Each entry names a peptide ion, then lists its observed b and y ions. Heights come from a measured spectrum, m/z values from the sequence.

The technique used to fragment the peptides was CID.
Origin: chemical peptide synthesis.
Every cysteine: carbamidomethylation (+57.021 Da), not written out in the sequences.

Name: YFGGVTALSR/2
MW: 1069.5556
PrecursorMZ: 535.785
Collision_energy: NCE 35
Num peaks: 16
262.151 5 y2
311.139 26 b2
368.160 5 b3
375.235 6 y3
425.182 4 b4
446.272 10 y4
454.253 4 y9^2
524.250 22 b5
547.320 45 y5
625.298 3 b6
646.388 7 y6
696.335 3 b7
703.410 8 y7
760.431 100 y8
809.419 3 b8
907.500 4 y9

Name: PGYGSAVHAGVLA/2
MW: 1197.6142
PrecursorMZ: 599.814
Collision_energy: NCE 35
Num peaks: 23
318.145 3 b3
375.166 2 b4
385.185 2 b8^2
412.735 1 y9^2
430.266 2 y5
441.246 1 y10^2
449.214 16 b10^2
462.198 2 b5
498.749 8 b11^2
522.777 2 y11^2
533.235 5 b6
551.288 2 y12^2
555.291 100 b12^2
567.325 21 y6
632.304 8 b7
666.393 3 y7
737.430 3 y8
769.363 16 b8
824.462 3 y9
881.484 7 y10
996.490 2 b11
1044.547 5 y11
1101.569 3 y12

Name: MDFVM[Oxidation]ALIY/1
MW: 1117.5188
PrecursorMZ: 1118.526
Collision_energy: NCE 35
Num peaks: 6
394.143 2 b3
626.322 1 y5
640.247 3 b5
711.284 6 b6
824.368 42 b7
937.452 100 b8

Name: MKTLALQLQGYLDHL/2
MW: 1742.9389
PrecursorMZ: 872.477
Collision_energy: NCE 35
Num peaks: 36
260.143 7 b2
269.161 9 y2
361.190 6 b3
384.188 9 y3
423.211 1 y7^2
474.274 11 b4
479.753 2 y8^2
497.272 22 y4
514.302 3 b9^2
542.813 1 b10^2
545.312 22 b5
600.325 3 y10^2
624.344 4 b11^2
635.843 4 y11^2
658.396 51 b6
660.335 19 y5
680.886 38 b12^2
692.385 3 y12^2
717.357 95 y6
738.400 7 b13^2
742.909 13 y13^2
786.454 44 b7
806.956 84 y14^2
845.415 53 y7
899.538 39 b8
958.499 86 y8
1027.597 67 b9
1084.618 15 b10
1086.558 69 y9
1199.642 100 y10
1247.682 27 b11
1270.679 67 y11
1360.766 36 b12
1383.763 31 y12
1475.793 31 b13
1484.811 50 y13

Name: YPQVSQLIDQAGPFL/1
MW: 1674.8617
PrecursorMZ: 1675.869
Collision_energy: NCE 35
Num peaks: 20
488.250 1 b4
575.282 2 b5
632.340 2 y6
703.341 10 b6
747.367 3 y7
816.425 17 b7
860.451 6 y8
929.509 41 b8
973.535 8 y9
1044.536 81 b9
1101.594 6 y10
1172.595 49 b10
1188.626 10 y11
1243.632 100 b11
1287.694 5 y12
1300.653 62 b12
1397.706 7 b13
1415.753 10 y13
1512.806 6 y14
1544.774 72 b14

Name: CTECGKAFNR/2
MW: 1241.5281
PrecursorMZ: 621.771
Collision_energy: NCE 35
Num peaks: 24
175.119 2 y1
262.086 16 b2
289.162 14 y2
318.185 1 y5^2
346.696 6 y6^2
391.128 19 b3
426.711 26 y7^2
436.230 50 y3
477.694 1 b8^2
491.232 24 y8^2
507.267 100 y4
534.716 2 b9^2
541.756 34 y9^2
551.159 14 b4
608.180 5 b5
635.362 18 y5
692.384 65 y6
736.275 17 b6
807.312 16 b7
852.414 84 y7
954.381 11 b8
981.457 52 y8
1068.424 10 b9
1082.505 3 y9

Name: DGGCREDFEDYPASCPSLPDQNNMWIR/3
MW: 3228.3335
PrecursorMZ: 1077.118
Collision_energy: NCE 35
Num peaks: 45
474.282 4 y3
587.277 14 y9^2
605.323 3 y4
643.819 3 y10^2
672.743 1 b11^2
675.252 2 b6
719.366 5 y5
721.270 2 b12^2
735.862 35 y12^2
756.788 5 b13^2
790.278 4 b7
800.304 4 b14^2
815.877 13 y13^2
833.409 5 y6
859.393 7 y14^2
880.320 11 b15^2
928.846 2 b16^2
937.347 4 b8
943.438 73 y16^2
961.467 8 y7
972.362 4 b17^2
1024.969 15 y17^2
1028.904 42 b18^2
1066.389 9 b9
1147.004 2 y19^2
1173.547 100 y9
1181.416 12 b10
1198.973 2 b21^2
1220.538 2 y20^2
1255.995 2 b22^2
1286.631 6 y10
1313.016 1 b23^2
1344.480 51 b11
1373.663 2 y11
1378.536 5 b24^2
1470.716 28 y12
1471.576 24 b25^2
1512.570 9 b13
1528.118 8 b26^2
1529.150 8 y25^2
1599.602 7 b14
1630.746 4 y13
1717.778 1 y14
1759.632 15 b15
1788.816 1 y15

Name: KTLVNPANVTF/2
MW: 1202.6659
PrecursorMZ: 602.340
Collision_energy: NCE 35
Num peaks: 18
230.150 1 b2
267.134 35 y2
343.234 1 b3
366.202 4 y3
419.743 3 b8^2
442.302 22 b4
469.277 23 b9^2
480.245 3 y4
519.801 100 b10^2
551.282 1 y5
556.345 19 b5
648.335 28 y6
724.435 7 b7
762.378 15 y7
838.478 12 b8
861.446 1 y8
937.547 63 b9
1038.594 13 b10

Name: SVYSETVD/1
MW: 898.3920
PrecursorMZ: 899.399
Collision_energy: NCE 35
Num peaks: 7
350.171 4 b3
463.203 7 y4
550.235 18 y5
566.246 14 b5
667.293 54 b6
713.299 36 y6
766.362 100 b7

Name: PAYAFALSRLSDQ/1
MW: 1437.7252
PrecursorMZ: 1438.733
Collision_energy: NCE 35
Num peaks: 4
621.303 1 b6
977.520 3 b9
1177.636 2 b11
1292.663 100 b12